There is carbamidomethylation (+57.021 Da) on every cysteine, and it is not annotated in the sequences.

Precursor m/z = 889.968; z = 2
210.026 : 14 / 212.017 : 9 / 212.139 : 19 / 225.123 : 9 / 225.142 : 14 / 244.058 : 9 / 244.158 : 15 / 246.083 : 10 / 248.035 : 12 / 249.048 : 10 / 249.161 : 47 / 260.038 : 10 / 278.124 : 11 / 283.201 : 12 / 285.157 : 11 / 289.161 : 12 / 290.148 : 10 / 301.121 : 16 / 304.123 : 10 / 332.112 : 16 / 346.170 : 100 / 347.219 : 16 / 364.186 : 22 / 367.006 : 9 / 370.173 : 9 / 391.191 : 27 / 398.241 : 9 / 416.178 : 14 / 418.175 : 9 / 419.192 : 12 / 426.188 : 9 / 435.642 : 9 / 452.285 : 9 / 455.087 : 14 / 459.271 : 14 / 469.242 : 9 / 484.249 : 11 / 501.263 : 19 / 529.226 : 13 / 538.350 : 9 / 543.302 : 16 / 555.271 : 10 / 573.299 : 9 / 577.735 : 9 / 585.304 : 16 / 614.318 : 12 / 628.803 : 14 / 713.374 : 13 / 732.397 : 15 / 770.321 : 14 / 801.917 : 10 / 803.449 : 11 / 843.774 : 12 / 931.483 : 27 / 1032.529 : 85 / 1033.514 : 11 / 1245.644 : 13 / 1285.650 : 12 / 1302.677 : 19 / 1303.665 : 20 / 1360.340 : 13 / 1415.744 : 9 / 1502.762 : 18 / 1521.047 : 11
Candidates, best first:
- YLSIGNVTEANILTDR | 99%
Chemical formula: C77H127N21O27
Cleavages seen: 8 of 15
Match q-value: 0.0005
From protein: Protein SOV1, mitochondrial (SOV1, Q04748)
Species: Saccharomyces cerevisiae
Neutral mass: 1777.921 Da
Stretches of unproven order: Y1-L2, N6-V7, E9-L13, D15-R16
Peaks accounted for: a2 (249.161) | IGN internal (285.157) | y2 (290.148) | b3-H2O (346.170) | b3 (364.186) | y3 (391.191) | TEAN internal (416.178) | y11-H2O++ (614.318) | y8 (931.483) | y9 (1032.529) | y11 (1245.644) | y12-NH3 (1285.650) | y12 (1302.677) | y13 (1415.744) | y14 (1502.762)

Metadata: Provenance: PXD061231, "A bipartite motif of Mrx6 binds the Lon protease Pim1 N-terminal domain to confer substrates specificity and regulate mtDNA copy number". The sample derives from Saccharomyces cerevisiae. Sample details: material: mitochondria. Protein cleavage by trypsin. Measured on impact II. The software merged each recognised isotope cluster into one peak at charge 1.